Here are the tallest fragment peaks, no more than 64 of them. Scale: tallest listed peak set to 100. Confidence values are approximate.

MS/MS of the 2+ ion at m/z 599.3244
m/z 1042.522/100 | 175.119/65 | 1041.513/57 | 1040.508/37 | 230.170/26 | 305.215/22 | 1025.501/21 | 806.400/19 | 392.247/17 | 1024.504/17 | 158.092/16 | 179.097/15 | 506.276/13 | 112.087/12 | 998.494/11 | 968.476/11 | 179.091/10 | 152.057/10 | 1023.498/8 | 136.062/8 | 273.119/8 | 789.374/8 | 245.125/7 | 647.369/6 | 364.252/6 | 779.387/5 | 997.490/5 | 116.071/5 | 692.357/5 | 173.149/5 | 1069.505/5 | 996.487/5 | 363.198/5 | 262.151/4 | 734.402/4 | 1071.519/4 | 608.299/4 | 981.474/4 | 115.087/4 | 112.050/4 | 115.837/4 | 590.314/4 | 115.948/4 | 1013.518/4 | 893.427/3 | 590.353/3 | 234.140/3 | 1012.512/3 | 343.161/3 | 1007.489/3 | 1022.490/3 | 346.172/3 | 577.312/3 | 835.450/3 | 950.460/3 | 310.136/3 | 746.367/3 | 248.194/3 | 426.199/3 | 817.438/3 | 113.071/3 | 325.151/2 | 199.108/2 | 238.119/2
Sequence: (+304.21)-SPTGSTTSR [99%]
Modifications: a TMTpro tag on the N-terminus | Error: +1.7 ppm | Share of listed intensity explained: 32% | Cleavages seen: 7 of 8 | Source protein: CLIP-associating protein 1 (CLASP1, Q7Z460) | Position in protein: 572-580 | Taxon: Homo sapiens
Fragment assignments: 175.119 -> y(1), 305.215 -> whole tag, 806.400 -> y(8), 392.247 -> b(1), 158.092 -> y(1)-NH3, 112.087 -> imm. R-NH3, 789.374 -> y(8)-NH3, 245.125 -> y(2)-NH3, 647.369 -> b(4), 364.252 -> a(1), 363.198 -> y(3), 262.151 -> y(2), 734.402 -> b(5), 608.299 -> y(6), 590.314 -> precursor-H2O^2, 590.353 -> b(3), 343.161 -> int. PTGS, 346.172 -> y(3)-NH3, 835.450 -> b(6), 817.438 -> b(6)-H2O

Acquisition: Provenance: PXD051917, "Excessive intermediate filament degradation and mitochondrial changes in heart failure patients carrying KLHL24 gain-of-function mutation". Sample origin: Homo sapiens. Proteins were proteolysed with trypsin. MS2 spectra: HCD, acquired on Orbitrap Exploris 480.